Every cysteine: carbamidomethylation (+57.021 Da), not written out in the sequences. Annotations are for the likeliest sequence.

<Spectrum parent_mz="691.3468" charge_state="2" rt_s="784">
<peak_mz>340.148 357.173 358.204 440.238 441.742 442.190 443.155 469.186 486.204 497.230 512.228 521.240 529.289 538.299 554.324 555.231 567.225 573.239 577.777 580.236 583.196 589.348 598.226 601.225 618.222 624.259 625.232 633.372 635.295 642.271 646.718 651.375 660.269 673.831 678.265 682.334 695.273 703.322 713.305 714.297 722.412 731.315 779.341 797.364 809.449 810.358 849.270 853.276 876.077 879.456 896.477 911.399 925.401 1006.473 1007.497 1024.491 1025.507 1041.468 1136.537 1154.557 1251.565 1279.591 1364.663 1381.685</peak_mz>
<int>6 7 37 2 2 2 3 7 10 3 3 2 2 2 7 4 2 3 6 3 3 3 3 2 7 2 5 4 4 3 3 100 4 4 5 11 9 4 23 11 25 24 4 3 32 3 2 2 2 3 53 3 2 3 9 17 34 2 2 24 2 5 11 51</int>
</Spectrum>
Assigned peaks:
340.15 b3-NH3
357.17 b3
358.20 y3
440.24 y4-NH3
469.19 b4-NH3
554.32 y5
555.23 b5-H2O
573.24 b5
577.78 y11++
642.27 b6-H2O
651.38 y6
660.27 b6
682.33 precursor-H2O++
703.32 a7
713.31 b7-H2O
714.30 b7-NH3
722.41 y7
731.32 b7
809.45 y8
810.36 b8-H2O
879.46 y9-NH3
896.48 y9
1006.47 b10-H2O
1007.50 y10-H2O
1024.49 b10
1025.51 y10
1136.54 y11-H2O
1154.56 y11
1251.57 y12-NH3
1381.69 precursor
Call: LNEESSAPPVPNK (99%)
Mods: none; Elemental formula: C59H96N16O22; Mass error: -6.8 ppm; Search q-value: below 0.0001; Protein match: Actin cytoskeleton-regulatory complex protein PAN1 (PDIGIT_LOCUS14831, A0A9W4XWY8); Residues: 976-988; Organism: Periconia digitata; Neutral mass: 1380.679 Da

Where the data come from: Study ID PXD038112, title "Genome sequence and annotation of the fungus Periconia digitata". This one is from Periconia digitata. Recorded for this sample: strain: Y3 (CNCM I-4278); material: mycelium. The sample was digested using trypsin. Spectra from timsTOF Pro.